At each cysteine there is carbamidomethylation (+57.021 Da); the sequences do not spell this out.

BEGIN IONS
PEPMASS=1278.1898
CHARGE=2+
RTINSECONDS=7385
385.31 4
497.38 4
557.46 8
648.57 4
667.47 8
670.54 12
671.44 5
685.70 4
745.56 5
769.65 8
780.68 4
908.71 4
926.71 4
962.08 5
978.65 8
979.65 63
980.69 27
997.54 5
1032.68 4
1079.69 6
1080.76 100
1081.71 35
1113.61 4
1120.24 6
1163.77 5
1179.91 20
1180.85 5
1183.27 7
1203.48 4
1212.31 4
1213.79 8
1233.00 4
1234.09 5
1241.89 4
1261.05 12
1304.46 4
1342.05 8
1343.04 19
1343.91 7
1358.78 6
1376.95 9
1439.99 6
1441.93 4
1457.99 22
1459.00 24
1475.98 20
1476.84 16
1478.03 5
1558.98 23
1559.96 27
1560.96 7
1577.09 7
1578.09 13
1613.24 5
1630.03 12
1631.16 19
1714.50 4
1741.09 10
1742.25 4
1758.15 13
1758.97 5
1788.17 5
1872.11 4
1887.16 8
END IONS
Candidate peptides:
1. VLTAATQLQATDYVTPIVLGDETK[Label:13C(6)15N(2)] [very strong, 99%]
Modifications: a heavy SILAC label on K24 | Chemical formula: C107[13C]6H187N25[15N]2O39 | Bonds covered: 11 of 23 | Protein: Phosphate acetyltransferase (pta, P65862) | Protein positions: 29-52 | Observed mass: 2554.365 Da
Labelled peaks:
670.54  y6
769.65  y7
979.65  y9
1080.76  y10
1179.91  y11
1343.04  y12
1457.99  y13
1558.98  y14
1630.03  y15
1758.15  y16
685.70  b7
926.71  b9
1213.79  b12
1376.95  b13
1475.98  b14
1577.09  b15
1439.99  y13-H2O
1741.09  y16-NH3
667.47  b7-H2O
780.68  b8-H2O
908.71  b9-H2O
1358.78  b13-H2O
1459.00  b14-NH3
1559.96  b15-NH3
557.46  y5 or b6
671.44  y6 isotope
1081.71  y10 isotope
1180.85  y11 isotope
1343.91  y12 isotope
1476.84  b14 isotope
1560.96  b15-NH3 isotope
1742.25  y16-NH3 isotope
1758.97  y16 isotope

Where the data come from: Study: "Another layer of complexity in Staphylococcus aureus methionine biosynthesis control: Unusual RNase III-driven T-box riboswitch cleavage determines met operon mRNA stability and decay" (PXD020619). The analysed material came from Staphylococcus aureus subsp. aureus str. Newman. Enzyme used for proteolysis: trypsin. Precursors were fragmented using CID. MS2 resolution: low (0.5 m/z tolerance).